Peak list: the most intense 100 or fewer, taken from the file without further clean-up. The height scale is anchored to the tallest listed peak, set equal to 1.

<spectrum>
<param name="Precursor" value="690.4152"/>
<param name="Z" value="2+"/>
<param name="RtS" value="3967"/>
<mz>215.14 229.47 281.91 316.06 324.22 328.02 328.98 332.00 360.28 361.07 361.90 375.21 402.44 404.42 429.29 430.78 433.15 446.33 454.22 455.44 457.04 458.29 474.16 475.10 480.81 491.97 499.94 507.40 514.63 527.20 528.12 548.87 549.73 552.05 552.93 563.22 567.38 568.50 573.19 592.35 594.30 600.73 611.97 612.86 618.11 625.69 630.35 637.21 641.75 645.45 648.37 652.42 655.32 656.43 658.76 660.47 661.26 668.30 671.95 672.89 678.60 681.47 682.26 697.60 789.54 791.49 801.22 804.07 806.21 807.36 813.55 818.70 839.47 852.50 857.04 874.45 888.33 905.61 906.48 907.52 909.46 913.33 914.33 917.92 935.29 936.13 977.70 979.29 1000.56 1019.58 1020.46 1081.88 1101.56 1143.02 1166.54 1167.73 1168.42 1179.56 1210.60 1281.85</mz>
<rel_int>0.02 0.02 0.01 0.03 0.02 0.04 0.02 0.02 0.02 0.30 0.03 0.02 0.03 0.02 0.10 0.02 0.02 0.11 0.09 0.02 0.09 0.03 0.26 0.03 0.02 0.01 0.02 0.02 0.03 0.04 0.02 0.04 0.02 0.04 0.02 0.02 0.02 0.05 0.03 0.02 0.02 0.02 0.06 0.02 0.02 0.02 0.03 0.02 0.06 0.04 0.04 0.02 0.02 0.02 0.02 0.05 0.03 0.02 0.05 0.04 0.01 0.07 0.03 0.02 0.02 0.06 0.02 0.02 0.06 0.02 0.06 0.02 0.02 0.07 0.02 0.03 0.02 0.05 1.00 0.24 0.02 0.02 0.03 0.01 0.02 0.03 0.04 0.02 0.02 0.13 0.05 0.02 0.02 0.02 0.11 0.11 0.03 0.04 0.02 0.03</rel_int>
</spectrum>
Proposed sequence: VNFLPEIITLSK[+6.0201] - moderate
Interpreted peaks: b3 = 361.07; b3 M+1 = 361.90; a4 = 446.33; y4 = 454.22; b4-17 = 457.04; b4 = 474.16; b4 M+1 = 475.10; y5 = 567.38; y7-18 = 791.49; y8 = 906.48; y8 M+1 = 907.52; b8-17 = 909.46; y9 = 1019.58; y9 M+1 = 1020.46; y10 = 1166.54; y10 M+1 = 1167.73; b11-17 = 1210.60

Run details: The sample was obtained from Mus musculus. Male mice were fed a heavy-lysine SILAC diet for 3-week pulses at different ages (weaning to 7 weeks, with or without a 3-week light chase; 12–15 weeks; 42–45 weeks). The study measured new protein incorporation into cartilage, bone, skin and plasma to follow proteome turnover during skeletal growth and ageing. The sample: treatment: pulsed SILAC heavy lysine diet. Protein digestion was performed with trypsin. Fragmentation: CID. The fragment scans are low resolution (about ±0.5 m/z).